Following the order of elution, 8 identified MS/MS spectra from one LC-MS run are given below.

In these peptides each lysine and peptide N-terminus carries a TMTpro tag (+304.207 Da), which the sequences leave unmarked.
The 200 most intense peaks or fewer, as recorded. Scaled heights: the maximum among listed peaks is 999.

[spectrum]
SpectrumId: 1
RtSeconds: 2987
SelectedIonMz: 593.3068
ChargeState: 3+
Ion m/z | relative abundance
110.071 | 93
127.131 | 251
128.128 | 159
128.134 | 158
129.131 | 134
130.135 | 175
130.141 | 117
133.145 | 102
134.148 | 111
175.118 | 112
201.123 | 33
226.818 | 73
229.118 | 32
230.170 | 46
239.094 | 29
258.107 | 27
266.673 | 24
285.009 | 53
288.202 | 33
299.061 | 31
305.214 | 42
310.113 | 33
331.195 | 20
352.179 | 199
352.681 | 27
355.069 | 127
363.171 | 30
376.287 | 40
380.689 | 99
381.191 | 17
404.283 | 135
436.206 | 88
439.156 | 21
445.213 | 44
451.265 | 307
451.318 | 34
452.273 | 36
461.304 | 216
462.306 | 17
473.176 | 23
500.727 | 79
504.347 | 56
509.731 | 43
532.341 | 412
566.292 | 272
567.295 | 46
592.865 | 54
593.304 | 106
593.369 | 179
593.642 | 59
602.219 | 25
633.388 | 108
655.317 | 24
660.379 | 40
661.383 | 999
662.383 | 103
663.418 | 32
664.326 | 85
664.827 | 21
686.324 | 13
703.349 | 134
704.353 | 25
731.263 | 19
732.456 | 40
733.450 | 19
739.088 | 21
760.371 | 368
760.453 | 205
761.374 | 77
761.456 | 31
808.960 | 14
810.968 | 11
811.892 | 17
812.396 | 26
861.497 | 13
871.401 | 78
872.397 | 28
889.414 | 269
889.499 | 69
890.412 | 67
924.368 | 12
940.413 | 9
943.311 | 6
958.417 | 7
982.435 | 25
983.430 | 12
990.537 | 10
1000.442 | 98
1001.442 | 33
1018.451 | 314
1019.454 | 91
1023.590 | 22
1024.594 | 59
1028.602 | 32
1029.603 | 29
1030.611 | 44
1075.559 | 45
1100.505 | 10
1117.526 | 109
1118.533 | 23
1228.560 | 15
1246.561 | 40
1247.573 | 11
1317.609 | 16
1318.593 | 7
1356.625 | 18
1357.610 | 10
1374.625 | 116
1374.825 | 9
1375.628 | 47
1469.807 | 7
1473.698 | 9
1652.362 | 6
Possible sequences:
#1 VGAEVEEGHDYIR | 99%
Precursor error: +1.0 ppm
Assignments: 175.118 is y1; 288.202 is y2; 451.265 is y3; 566.292 is y4; 703.349 is y5; 352.179 is y5²⁺; 760.371 is y6; 380.689 is y6²⁺; 889.414 is y7; 445.213 is y7²⁺; 1018.451 is y8; 509.731 is y8²⁺; 1117.526 is y9; 1246.561 is y10; 1317.609 is y11; 1374.625 is y12; 404.283 is b1; 461.304 is b2; 532.341 is b3; 661.383 is b4; 760.453 is b5; 889.499 is b6; 1075.559 is b8; 664.326 is b10²⁺; 686.324 is y5-NH3; 871.401 is y7-H2O; 436.206 is y7-H2O²⁺; 1000.442 is y8-H2O; 500.727 is y8-H2O²⁺; 1100.505 is y9-NH3; 1228.560 is y10-H2O; 1356.625 is y12-H2O; 1357.610 is y12-NH3; 655.317 is b10-H2O²⁺; 376.287 is a1; 504.347 is a3; 633.388 is a4; 732.456 is a5; 861.497 is a6; 593.304 is parent³⁺; 201.123 is internal EV-CO; 229.118 is internal EV; 258.107 is internal GAE; 310.113 is internal GHD; 439.156 is internal EGHD; 473.176 is internal GHDY; 110.071 is imm H; 305.214 is cleaved tag; 127.131 is reporter; 128.128 is reporter; 128.134 is reporter; 129.131 is reporter; 130.135 is reporter; 130.141 is reporter; 133.145 is reporter; 134.148 is reporter; 352.681 is y5²⁺ iso1; 381.191 is y6²⁺ iso1; 452.273 is y3 iso1; 462.306 is b2 iso1; 567.295 is y4 iso1; 593.642 is parent³⁺ iso1; 662.383 is b4 iso1; 664.827 is b10²⁺ iso1; 704.353 is y5 iso1; 761.374 is y6 iso1; 761.456 is b5 iso1; 872.397 is y7-H2O iso1; 890.412 is y7 iso1; 1001.442 is y8-H2O iso1; 1019.454 is y8 iso1; 1118.533 is y9 iso1; 1247.573 is y10 iso1; 1375.628 is y12 iso1

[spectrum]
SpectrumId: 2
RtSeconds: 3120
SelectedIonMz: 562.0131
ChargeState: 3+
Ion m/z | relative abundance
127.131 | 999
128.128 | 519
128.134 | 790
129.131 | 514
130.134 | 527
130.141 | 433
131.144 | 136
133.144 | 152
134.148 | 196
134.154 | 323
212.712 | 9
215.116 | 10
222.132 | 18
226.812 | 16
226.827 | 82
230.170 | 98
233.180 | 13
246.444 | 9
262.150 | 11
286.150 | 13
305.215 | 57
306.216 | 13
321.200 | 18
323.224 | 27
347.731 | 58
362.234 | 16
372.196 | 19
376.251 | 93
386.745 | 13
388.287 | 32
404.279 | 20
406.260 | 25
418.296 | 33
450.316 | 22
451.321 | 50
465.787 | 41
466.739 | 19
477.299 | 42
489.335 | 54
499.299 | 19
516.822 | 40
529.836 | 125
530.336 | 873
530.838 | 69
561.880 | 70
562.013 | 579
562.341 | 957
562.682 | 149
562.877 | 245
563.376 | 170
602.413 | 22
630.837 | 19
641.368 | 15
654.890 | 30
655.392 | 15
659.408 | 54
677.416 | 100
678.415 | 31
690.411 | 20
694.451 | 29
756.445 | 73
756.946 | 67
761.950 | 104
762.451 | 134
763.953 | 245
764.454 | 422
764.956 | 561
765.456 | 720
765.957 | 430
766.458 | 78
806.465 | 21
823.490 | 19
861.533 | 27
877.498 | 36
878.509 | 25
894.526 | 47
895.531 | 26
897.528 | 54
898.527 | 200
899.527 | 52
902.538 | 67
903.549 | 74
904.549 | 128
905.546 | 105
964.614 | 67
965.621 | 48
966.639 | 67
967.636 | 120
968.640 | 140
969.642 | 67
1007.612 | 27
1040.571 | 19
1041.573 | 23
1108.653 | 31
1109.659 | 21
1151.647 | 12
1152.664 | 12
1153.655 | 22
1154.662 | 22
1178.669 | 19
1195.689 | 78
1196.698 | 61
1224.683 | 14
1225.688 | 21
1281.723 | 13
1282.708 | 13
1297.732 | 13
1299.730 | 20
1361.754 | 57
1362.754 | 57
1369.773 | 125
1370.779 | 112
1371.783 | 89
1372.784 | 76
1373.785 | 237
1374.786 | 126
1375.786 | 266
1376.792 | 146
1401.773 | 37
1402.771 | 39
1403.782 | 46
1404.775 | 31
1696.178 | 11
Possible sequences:
#1 AISTIAESKR | 90%
Precursor error: -0.1 ppm
Assignments: 694.451 is y3; 347.731 is y3²⁺; 823.490 is y4; 894.526 is y5; 1007.612 is y6; 1108.653 is y7; 1195.689 is y8; 654.890 is y9²⁺; 376.251 is b1; 489.335 is b2; 677.416 is b4; 861.533 is b6; 806.465 is y4-NH3; 877.498 is y5-NH3; 1178.669 is y8-NH3; 659.408 is b4-H2O; 562.013 is parent³⁺; 305.215 is cleaved tag; 127.131 is reporter; 128.128 is reporter; 128.134 is reporter; 129.131 is reporter; 130.134 is reporter; 130.141 is reporter; 131.144 is reporter; 133.144 is reporter; 134.148 is reporter; 134.154 is reporter; 306.216 is cleaved tag iso1; 655.392 is y9²⁺ iso1; 678.415 is b4 iso1; 878.509 is y5-NH3 iso1; 895.531 is y5 iso1; 1109.659 is y7 iso1; 1196.698 is y8 iso1

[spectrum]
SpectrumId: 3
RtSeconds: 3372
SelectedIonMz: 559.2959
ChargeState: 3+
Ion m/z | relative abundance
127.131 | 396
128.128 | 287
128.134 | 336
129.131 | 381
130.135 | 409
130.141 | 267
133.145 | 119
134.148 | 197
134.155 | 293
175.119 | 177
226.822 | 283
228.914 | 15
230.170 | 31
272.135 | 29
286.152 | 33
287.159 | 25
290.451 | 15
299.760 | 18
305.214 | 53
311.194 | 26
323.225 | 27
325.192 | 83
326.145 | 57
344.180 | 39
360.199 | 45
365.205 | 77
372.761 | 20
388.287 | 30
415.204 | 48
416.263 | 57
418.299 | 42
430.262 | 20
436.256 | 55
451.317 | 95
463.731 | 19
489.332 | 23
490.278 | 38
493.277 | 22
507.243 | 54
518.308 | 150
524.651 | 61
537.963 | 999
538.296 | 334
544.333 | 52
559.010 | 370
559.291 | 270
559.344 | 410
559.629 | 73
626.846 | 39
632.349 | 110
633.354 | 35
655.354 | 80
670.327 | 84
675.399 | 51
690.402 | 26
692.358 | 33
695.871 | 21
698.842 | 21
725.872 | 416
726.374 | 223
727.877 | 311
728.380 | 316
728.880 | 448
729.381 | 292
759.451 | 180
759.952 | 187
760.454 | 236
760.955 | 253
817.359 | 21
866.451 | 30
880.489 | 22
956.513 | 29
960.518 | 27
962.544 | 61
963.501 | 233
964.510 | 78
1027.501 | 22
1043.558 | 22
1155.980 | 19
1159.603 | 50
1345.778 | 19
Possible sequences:
#1 MGRPLM(+15.99)FYGQR | 90%
Precursor error: -0.0 ppm
Assignments: 175.119 is y1; 360.199 is y3; 670.327 is y5; 817.359 is y6; 1027.501 is y8; 436.256 is b1; 493.277 is b2; 325.192 is b3²⁺; 430.262 is b5²⁺; 286.152 is y2-NH3; 866.451 is y7-CH4SO; 963.501 is y8-CH4SO; 632.349 is b3-NH3; 365.205 is b4-NH3²⁺; 537.963 is parent-CH4SO³⁺; 559.291 is parent³⁺; 305.214 is cleaved tag; 127.131 is reporter; 128.128 is reporter; 128.134 is reporter; 129.131 is reporter; 130.135 is reporter; 130.141 is reporter; 133.145 is reporter; 134.148 is reporter; 134.155 is reporter; 538.296 is parent-CH4SO³⁺ iso1; 559.629 is parent³⁺ iso1; 633.354 is b3-NH3 iso1; 964.510 is y8-CH4SO iso1

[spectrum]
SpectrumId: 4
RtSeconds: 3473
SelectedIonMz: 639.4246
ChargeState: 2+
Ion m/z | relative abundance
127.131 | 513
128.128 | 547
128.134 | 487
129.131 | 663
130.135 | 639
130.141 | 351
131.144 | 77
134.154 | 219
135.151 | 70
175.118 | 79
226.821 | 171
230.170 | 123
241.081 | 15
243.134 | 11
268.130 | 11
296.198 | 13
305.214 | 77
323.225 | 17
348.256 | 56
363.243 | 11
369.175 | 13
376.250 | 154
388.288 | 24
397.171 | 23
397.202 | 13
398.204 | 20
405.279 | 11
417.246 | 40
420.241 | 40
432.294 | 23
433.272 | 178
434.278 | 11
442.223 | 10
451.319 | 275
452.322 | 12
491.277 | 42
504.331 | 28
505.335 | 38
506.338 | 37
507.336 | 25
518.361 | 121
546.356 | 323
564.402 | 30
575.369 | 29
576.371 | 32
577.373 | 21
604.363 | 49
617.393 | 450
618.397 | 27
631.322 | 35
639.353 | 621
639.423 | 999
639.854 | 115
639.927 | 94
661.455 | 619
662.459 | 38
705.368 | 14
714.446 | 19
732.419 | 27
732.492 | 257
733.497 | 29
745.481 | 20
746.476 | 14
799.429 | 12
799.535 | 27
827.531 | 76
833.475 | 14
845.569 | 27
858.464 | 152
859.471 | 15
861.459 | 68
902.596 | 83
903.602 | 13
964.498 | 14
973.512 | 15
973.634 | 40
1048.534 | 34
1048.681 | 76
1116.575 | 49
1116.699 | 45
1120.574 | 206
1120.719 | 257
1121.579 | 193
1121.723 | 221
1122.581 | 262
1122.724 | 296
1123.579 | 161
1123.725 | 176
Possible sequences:
#1 AGIAPIK | 99%
Precursor error: -1.4 ppm
Assignments: 451.319 is y1; 564.402 is y2; 661.455 is y3; 732.492 is y4; 845.569 is y5; 902.596 is y6; 376.250 is b1; 433.272 is b2; 546.356 is b3; 617.393 is b4; 714.446 is b5; 827.531 is b6; 348.256 is a1; 405.279 is a2; 518.361 is a3; 799.535 is a6; 639.423 is parent²⁺; 305.214 is cleaved tag; 127.131 is reporter; 128.128 is reporter; 128.134 is reporter; 129.131 is reporter; 130.135 is reporter; 130.141 is reporter; 131.144 is reporter; 134.154 is reporter; 135.151 is reporter; 434.278 is b2 iso1; 452.322 is y1 iso1; 618.397 is b4 iso1; 639.927 is parent²⁺ iso1; 662.459 is y3 iso1; 733.497 is y4 iso1; 903.602 is y6 iso1
Likely also present: DALQELER, 2+, precursor 639.35. Ions: 175.118 is y1; 417.246 is y3; 491.277 is b2; 604.363 is b3; 732.419 is b4; 858.464 is y7; 861.459 is b5

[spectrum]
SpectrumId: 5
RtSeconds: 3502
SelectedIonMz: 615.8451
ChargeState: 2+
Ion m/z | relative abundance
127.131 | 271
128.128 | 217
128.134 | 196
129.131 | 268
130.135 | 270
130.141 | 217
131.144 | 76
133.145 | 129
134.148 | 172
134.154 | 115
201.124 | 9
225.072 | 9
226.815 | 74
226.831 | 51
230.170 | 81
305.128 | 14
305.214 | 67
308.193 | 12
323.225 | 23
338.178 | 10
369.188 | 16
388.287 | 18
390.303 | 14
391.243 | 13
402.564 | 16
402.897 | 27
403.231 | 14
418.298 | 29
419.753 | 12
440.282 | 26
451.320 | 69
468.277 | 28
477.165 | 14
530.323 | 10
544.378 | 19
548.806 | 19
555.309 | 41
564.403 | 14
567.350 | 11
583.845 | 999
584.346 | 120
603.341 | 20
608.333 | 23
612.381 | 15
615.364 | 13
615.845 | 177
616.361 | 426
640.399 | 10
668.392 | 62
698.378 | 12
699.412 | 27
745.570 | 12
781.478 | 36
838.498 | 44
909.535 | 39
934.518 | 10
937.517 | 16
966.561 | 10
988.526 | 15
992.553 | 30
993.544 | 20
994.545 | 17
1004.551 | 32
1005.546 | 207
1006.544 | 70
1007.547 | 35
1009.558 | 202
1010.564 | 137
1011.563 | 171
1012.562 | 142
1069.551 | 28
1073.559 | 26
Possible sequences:
#1 YSLLGAM(+15.99)R | 90%
Precursor error: -0.5 ppm
Assignments: 468.277 is b1; 555.309 is b2; 668.392 is b3; 781.478 is b4; 838.498 is b5; 909.535 is b6; 305.128 is y2-NH3; 612.381 is y6-CH4SO; 699.412 is y7-CH4SO; 440.282 is a1; 640.399 is a3; 583.845 is parent-CH4SO²⁺; 615.845 is parent²⁺; 305.214 is cleaved tag; 127.131 is reporter; 128.128 is reporter; 128.134 is reporter; 129.131 is reporter; 130.135 is reporter; 130.141 is reporter; 131.144 is reporter; 133.145 is reporter; 134.148 is reporter; 134.154 is reporter; 584.346 is parent-CH4SO²⁺ iso1

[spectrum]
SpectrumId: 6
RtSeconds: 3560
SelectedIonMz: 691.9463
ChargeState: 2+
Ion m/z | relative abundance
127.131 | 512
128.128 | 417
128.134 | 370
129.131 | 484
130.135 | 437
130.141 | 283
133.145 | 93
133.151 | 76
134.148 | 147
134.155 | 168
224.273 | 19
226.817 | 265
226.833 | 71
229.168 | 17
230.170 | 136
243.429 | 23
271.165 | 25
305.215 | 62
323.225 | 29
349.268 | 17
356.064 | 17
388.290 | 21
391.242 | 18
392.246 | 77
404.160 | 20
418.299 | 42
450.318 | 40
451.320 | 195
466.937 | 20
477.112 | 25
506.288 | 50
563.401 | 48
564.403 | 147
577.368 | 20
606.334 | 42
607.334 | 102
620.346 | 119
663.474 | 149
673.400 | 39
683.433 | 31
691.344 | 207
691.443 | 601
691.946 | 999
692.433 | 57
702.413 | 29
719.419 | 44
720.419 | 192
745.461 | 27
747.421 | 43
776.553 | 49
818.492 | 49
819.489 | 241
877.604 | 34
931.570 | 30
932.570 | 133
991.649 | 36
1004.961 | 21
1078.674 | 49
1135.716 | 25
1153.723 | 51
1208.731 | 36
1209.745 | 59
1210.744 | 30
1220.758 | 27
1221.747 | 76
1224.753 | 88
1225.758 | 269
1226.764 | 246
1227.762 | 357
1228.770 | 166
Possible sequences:
#1 SNTIVLK | 99%
Precursor error: -0.7 ppm
Assignments: 451.320 is y1; 564.403 is y2; 663.474 is y3; 776.553 is y4; 877.604 is y5; 991.649 is y6; 392.246 is b1; 506.288 is b2; 607.334 is b3; 720.419 is b4; 819.489 is b5; 932.570 is b6; 702.413 is b4-H2O; 683.433 is parent-NH3²⁺; 691.946 is parent²⁺; 305.215 is cleaved tag; 127.131 is reporter; 128.128 is reporter; 128.134 is reporter; 129.131 is reporter; 130.135 is reporter; 130.141 is reporter; 133.145 is reporter; 133.151 is reporter; 134.148 is reporter; 134.155 is reporter

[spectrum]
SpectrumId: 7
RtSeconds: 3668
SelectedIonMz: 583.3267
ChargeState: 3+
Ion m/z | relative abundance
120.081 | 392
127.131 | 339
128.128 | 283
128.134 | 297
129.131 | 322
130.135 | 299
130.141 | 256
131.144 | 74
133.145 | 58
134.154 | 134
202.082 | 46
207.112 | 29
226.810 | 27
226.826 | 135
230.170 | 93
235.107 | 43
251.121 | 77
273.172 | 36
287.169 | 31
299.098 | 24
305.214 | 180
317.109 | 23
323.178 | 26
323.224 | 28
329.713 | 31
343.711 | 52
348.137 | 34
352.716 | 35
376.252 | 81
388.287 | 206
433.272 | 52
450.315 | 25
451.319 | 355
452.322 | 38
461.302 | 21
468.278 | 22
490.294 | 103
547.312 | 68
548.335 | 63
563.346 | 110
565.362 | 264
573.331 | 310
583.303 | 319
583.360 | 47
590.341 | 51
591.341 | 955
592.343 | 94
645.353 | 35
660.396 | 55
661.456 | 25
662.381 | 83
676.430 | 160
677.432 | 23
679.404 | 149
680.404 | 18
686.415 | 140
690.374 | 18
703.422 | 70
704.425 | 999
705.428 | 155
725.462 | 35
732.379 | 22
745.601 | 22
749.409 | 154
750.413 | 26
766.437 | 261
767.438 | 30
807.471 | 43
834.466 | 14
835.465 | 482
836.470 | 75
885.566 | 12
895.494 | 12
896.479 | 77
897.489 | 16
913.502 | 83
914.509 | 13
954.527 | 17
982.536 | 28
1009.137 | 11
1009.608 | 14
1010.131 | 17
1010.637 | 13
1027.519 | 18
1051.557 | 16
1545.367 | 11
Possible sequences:
#1 AGGTIMFSNNK | 99%
Precursor error: -0.1 ppm
Assignments: 451.319 is y1; 565.362 is y2; 679.404 is y3; 766.437 is y4; 913.502 is y5; 376.252 is b1; 433.272 is b2; 490.294 is b3; 591.341 is b4; 704.425 is b5; 835.465 is b6; 982.536 is b7; 548.335 is y2-NH3; 662.381 is y3-NH3; 749.409 is y4-NH3; 895.494 is y5-H2O; 896.479 is y5-NH3; 1027.519 is y6-NH3; 573.331 is b4-H2O; 686.415 is b5-H2O; 1051.557 is b8-H2O; 563.346 is a4; 676.430 is a5; 807.471 is a6; 202.082 is internal SN; 207.112 is internal FS-CO; 235.107 is internal FS; 120.081 is imm F; 305.214 is cleaved tag; 127.131 is reporter; 128.128 is reporter; 128.134 is reporter; 129.131 is reporter; 130.135 is reporter; 130.141 is reporter; 131.144 is reporter; 133.145 is reporter; 134.154 is reporter; 452.322 is y1 iso1; 592.343 is b4 iso1; 677.432 is a5 iso1; 680.404 is y3 iso1; 705.428 is b5 iso1; 750.413 is y4-NH3 iso1; 767.438 is y4 iso1; 836.470 is b6 iso1; 897.489 is y5-NH3 iso1; 914.509 is y5 iso1

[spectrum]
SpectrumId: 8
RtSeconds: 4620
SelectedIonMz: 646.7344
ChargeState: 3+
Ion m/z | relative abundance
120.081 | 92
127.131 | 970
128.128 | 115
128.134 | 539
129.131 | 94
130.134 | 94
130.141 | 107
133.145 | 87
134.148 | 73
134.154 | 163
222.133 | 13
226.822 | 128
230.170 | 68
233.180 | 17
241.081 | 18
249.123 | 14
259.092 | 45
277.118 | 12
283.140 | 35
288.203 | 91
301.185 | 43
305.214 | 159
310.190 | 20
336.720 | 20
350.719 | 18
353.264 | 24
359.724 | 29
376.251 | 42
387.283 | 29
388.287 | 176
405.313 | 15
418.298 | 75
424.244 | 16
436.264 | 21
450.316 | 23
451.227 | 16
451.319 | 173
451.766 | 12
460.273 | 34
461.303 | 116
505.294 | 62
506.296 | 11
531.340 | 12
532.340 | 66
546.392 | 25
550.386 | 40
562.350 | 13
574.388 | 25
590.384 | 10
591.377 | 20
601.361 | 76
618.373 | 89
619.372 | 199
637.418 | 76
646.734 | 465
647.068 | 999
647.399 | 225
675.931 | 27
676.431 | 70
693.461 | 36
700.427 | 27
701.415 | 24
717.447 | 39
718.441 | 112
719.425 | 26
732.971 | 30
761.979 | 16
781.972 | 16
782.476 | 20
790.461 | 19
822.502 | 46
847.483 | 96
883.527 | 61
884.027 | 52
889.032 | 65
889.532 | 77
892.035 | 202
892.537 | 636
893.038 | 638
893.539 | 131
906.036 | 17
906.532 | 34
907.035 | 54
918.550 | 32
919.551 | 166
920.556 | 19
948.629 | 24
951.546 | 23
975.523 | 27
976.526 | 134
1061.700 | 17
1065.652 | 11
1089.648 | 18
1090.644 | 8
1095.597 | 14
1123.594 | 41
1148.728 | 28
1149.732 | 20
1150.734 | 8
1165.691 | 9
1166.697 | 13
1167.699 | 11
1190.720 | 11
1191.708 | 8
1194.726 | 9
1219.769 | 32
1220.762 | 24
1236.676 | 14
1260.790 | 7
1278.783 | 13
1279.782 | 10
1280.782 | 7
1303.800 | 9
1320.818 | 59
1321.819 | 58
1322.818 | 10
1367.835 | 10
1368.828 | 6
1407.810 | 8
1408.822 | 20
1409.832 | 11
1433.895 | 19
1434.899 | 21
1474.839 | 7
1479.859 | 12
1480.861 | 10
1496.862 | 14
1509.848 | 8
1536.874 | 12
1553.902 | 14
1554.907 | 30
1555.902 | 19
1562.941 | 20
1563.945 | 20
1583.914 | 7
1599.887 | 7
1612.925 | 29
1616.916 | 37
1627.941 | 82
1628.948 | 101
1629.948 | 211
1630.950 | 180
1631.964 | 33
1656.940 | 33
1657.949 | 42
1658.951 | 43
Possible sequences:
#1 AEITASLVKELR | 90%
Precursor error: +0.4 ppm
Assignments: 288.203 is y2; 1061.700 is y6; 1148.728 is y7; 1219.769 is y8; 1320.818 is y9; 1433.895 is y10; 717.447 is y10²⁺; 1562.941 is y11; 781.972 is y11²⁺; 376.251 is b1; 505.294 is b2; 618.373 is b3; 719.425 is b4; 790.461 is b5; 1089.648 is b8; 1303.800 is y9-NH3; 701.415 is b4-H2O; 590.384 is a3; 646.734 is parent³⁺; 305.214 is cleaved tag; 127.131 is reporter; 128.128 is reporter; 128.134 is reporter; 129.131 is reporter; 130.134 is reporter; 130.141 is reporter; 133.145 is reporter; 134.148 is reporter; 134.154 is reporter; 506.296 is b2 iso1; 647.068 is parent³⁺ iso1; 647.399 is parent³⁺ iso2; 782.476 is y11²⁺ iso1; 1090.644 is b8 iso1; 1149.732 is y7 iso1; 1150.734 is y7 iso2; 1220.762 is y8 iso1; 1321.819 is y9 iso1; 1322.818 is y9 iso2; 1434.899 is y10 iso1; 1563.945 is y11 iso1
Likely also present: INSVEEFIKPGQSVK, 4+, precursor 647.64. Ions: 451.319 is y1; 532.340 is b2; 550.386 is y2; 619.372 is b3; 637.418 is y3; 718.441 is b4; 822.502 is y5; 847.483 is b5; 919.551 is y6; 976.526 is b6; 1123.594 is b7; 1236.676 is b8

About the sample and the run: Cleaved with trypsin. MS instrument: Orbitrap Fusion Lumos.